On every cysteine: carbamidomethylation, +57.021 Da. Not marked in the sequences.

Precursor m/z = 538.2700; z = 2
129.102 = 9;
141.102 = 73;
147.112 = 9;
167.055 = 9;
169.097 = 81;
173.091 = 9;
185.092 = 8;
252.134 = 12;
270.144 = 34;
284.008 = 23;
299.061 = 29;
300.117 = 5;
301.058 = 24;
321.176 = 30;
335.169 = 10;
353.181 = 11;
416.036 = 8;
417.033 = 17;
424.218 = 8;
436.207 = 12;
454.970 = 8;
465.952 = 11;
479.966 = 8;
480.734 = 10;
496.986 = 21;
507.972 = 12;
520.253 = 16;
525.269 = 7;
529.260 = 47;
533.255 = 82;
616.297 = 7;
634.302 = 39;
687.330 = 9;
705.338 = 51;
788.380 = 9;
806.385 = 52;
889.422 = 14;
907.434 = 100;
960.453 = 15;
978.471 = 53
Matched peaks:
907.43,y9
533.26,y5
169.10,b2
141.10,a2
978.47,y10
806.39,y8
705.34,y7
529.26,precursor-H2O^2
634.30,y6
270.14,b3
321.18,y3
960.45,y10-H2O
889.42,y9-H2O
252.13,b3-H2O
436.21,y4
480.73,y10-H2O^2
147.11,y1
687.33,y7-H2O
173.09,int(AT)
129.10,y1-H2O
788.38,y8-H2O
424.22,b5-H2O
616.30,y6-H2O
525.27,b6-H2O
300.12,int(PDS)
Peptide candidates:
  PATTATPDSSK | fairly high, 90%
Chemical formula: C44H74N12O19 | Error: +5.7 ppm | Intensity explained: 78% | Backbone bonds with an ion: 9 of 10 | Protein's organism: Homo sapiens | Observed mass: 1074.525 Da | Stretches of unproven order: none

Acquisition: Organism(s): Homo sapiens. MS2 fragmentation method: HCD.